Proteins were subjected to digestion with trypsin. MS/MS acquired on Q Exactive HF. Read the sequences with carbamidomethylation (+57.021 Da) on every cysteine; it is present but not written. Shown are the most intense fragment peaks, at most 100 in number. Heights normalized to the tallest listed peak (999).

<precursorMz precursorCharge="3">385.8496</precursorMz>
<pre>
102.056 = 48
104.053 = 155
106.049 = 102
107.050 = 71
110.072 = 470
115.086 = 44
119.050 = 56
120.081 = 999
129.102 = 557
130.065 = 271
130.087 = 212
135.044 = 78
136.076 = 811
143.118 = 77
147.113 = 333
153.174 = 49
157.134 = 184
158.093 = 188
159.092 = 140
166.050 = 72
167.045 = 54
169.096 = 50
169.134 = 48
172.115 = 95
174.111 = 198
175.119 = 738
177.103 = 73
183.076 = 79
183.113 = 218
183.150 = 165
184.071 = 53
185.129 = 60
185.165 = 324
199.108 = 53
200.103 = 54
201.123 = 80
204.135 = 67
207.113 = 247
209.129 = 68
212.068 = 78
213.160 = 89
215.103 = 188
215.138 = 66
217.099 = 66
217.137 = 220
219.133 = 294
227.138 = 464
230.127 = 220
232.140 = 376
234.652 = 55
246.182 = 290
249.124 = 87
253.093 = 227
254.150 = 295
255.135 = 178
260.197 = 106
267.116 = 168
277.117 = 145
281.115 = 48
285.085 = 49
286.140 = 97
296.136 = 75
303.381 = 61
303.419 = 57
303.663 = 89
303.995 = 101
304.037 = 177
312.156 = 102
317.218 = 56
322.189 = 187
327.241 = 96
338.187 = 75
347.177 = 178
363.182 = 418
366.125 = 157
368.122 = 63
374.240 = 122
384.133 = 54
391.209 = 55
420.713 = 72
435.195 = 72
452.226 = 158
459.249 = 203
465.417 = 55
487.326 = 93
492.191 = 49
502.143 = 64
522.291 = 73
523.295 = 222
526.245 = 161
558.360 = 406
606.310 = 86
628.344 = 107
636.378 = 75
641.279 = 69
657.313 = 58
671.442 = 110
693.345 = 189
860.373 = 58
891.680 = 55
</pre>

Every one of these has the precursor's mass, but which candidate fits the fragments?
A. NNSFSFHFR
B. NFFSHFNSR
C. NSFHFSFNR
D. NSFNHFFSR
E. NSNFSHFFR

NNSFSFHFR, option A. Count the b and y ions that match: 9 for A, 1 for B, 1 for C, 3 for D and 7 for E.

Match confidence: 99%
Identified fragments:
m/z 175.119: y1
m/z 322.189: y2
m/z 459.249: y3
m/z 230.127: y3^2+
m/z 606.310: y4
m/z 303.663: y4^2+
m/z 693.345: y5
m/z 347.177: y5^2+
m/z 420.713: y6^2+
m/z 158.093: y1-17
m/z 212.068: b2-17
m/z 110.072: immonium H
m/z 120.081: immonium F
Probable second peptide in the scan: KVVWDYMGR (3+), giving y2 232.140, b3 327.241, y3 363.182, y4 526.245, b5 628.344